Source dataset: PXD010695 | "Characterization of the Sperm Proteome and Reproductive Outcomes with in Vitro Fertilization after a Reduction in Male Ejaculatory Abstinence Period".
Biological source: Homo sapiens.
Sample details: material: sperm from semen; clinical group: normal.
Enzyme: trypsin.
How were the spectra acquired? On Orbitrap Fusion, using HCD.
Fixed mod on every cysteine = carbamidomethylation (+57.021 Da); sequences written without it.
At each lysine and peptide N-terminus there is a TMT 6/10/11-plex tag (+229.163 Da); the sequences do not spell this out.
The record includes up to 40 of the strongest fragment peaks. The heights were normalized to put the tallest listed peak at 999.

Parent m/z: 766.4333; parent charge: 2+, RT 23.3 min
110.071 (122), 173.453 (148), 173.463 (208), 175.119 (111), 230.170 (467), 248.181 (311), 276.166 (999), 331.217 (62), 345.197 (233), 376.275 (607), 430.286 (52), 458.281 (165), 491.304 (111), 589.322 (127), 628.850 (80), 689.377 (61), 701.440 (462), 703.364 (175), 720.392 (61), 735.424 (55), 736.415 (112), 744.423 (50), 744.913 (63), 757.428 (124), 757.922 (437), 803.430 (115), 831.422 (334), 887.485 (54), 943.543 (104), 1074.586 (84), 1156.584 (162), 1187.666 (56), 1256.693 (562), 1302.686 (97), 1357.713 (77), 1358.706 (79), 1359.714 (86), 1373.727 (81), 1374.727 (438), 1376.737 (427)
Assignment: DLMNQPLDK (confidence 99%)
Chemical formula: C61[13C]8H116N14[15N]2O20S; Calculated monoisotopic mass: 1530.8482 Da; Mass error: +2.5 ppm; Share of listed intensity explained: 47%; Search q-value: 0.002; Protein's organism: Homo sapiens; Termini: one end was not made by the enzyme; Residues the ladder does not order: P6-L7
Peak annotations:
110.071 122 unassigned
173.453 148 unassigned
173.463 208 unassigned
175.119 111 unassigned
230.170 467 whole tag
248.181 311 unassigned
276.166 999 unassigned
331.217 62 unassigned
345.197 233 b1
376.275 607 y1
430.286 52 a2
458.281 165 b2
491.304 111 y2
589.322 127 b3
628.850 80 unassigned
689.377 61 unassigned
701.440 462 y4
703.364 175 b4
720.392 61 unassigned
735.424 55 unassigned
736.415 112 unassigned
744.423 50 unassigned
744.913 63 unassigned
757.428 124 p-18(2+)
757.922 437 p-17(2+)
803.430 115 a5
831.422 334 b5
887.485 54 unassigned
943.543 104 y6
1074.586 84 y7
1156.584 162 b8
1187.666 56 y8
1256.693 562 unassigned
1302.686 97 unassigned
1357.713 77 unassigned
1358.706 79 unassigned
1359.714 86 unassigned
1373.727 81 unassigned
1374.727 438 unassigned
1376.737 427 unassigned